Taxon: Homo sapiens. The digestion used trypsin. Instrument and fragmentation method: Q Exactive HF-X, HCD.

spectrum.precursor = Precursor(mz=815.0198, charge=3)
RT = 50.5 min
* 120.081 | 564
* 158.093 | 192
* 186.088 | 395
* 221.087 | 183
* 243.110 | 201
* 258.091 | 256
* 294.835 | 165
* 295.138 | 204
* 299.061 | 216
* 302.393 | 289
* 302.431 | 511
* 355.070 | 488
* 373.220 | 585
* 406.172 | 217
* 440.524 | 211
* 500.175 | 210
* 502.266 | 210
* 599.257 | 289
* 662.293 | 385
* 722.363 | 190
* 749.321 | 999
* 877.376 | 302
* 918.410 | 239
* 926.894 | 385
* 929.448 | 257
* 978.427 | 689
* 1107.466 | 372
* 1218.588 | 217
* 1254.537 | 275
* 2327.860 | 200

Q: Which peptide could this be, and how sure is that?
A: GQYGGQPC[Carbamidomethyl]VGNAFETQSC[Carbamidomethyl]EPTR, confident

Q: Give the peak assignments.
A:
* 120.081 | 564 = immonium F
* 158.093 | 192 = a_2
* 186.088 | 395 = b_2
* 221.087 | 183 = unknown
* 243.110 | 201 = int. GGQ
* 258.091 | 256 = int. PC[Carbamidomethyl]
* 294.835 | 165 = unknown
* 295.138 | 204 = unknown
* 299.061 | 216 = unknown
* 302.393 | 289 = unknown
* 302.431 | 511 = unknown
* 355.070 | 488 = unknown
* 373.220 | 585 = y_3
* 406.172 | 217 = b_4
* 440.524 | 211 = unknown
* 500.175 | 210 = unknown
* 502.266 | 210 = y_4
* 599.257 | 289 = int. PC[Carbamidomethyl]VGNA
* 662.293 | 385 = y_5
* 722.363 | 190 = unknown
* 749.321 | 999 = y_6
* 877.376 | 302 = y_7
* 918.410 | 239 = unknown
* 926.894 | 385 = y_16^2
* 929.448 | 257 = unknown
* 978.427 | 689 = y_8
* 1107.466 | 372 = y_9
* 1218.588 | 217 = unknown
* 1254.537 | 275 = y_10
* 2327.860 | 200 = unknown

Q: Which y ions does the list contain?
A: y3, y4, y5, y6, y7, y8, y9, y10 and y16.

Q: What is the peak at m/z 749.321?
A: m/z 749.321 is identified as y_6, representing the last 6 residues (SCEPTR), charge 1+.

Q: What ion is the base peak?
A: The annotation at m/z 749.321 is y_6, which stands for the last 6 residues (SCEPTR), charge 1+.

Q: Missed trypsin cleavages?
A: Missed cleavages: none.